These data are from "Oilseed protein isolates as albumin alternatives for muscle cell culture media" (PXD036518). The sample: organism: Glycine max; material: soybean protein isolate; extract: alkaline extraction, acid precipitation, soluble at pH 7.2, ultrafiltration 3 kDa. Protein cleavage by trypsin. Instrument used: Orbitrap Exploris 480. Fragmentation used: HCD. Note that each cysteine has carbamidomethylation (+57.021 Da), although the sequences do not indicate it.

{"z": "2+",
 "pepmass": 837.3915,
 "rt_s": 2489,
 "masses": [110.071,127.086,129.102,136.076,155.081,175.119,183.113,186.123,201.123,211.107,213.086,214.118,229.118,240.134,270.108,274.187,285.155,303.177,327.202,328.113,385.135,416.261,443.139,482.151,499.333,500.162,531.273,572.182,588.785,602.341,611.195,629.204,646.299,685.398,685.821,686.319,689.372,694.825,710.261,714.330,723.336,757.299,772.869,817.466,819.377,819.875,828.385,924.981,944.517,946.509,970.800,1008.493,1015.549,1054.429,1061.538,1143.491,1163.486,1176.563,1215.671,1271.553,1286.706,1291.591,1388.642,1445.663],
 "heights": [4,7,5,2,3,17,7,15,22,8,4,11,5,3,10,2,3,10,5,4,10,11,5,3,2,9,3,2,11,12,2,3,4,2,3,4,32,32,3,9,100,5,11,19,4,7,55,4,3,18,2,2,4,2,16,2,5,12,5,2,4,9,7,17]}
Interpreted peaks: {"y1+ +R": 175.119, "y2+ +Q": 303.177, "y3+ +L": 416.261, "y4+ +W": 602.341, "y5+ +S": 689.372, "y6+ +K": 817.466, "y7+ +E": 946.509, "y8+ +D": 1061.538, "y8++": 531.273, "y9+ +D": 1176.563, "y9++": 588.785, "y10+ +D": 1291.591, "y10++": 646.299, "y11+ +P": 1388.642, "y11++": 694.825, "y12+ +G": 1445.663, "y12++": 723.336, "y13++ +V": 772.869, "b2+ +EV": 229.118, "y11-H2O++": 685.821, "y12-H2O++": 714.330, "b2-H2O+": 211.107, "b7-H2O+": 710.261, "b10-H2O+": 1054.429, "a2+": 201.123, "p-H2O++": 828.385, "int. GP-CO": 127.086, "int. GP": 155.081, "int. PD": 213.086, "int. GPD": 270.108, "int. PDD": 328.113, "int. GPDD": 385.135, "int. PDDD": 443.139, "int. PDDDE": 572.182, "y11-H2O++ isotope": 686.319}
Possible identities:
  EVGPDDDEKSWLQR 99%
Formula: C71H108N20O27 | Monoisotopic mass: 1672.7693 Da | Precursor mass error: -0.5 ppm | Share of listed intensity explained: 80% | Cleavages seen: 13 of 13 | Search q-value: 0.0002 | Stretches of unproven order: none